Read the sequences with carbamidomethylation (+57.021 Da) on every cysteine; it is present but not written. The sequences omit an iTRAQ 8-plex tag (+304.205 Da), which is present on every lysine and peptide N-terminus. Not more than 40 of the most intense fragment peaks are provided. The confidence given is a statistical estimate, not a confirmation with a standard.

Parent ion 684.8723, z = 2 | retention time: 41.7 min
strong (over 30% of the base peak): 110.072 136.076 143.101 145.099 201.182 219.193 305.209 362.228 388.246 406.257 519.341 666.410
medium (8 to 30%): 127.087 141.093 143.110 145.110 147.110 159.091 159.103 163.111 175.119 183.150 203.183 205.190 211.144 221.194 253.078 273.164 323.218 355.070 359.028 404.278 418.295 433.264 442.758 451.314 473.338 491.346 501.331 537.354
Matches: {"VQASLNANTF": "very weak, 25%", "LGEGTFGEVR": "very weak, 5%"}
Different peptides fit this precursor.
Neutral mass: 1367.730 Da
Assignments (top candidate):
b1: 404.278

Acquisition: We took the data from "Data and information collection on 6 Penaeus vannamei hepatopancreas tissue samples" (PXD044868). Organism: Penaeus vannamei. Shrimp (Penaeus vannamei) were injected with dsRNA against interferon regulatory factor (PvIRF) or control EGFP dsRNA, then infected with white spot syndrome virus 12 h later. Hepatopancreas was collected 12 h after infection, pooled into three subgroups per group, and profiled by iTRAQ quantitative proteomics. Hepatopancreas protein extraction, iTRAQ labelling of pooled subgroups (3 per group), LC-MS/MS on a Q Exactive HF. Proteolysis: trypsin. Instrument used: Q Exactive HF.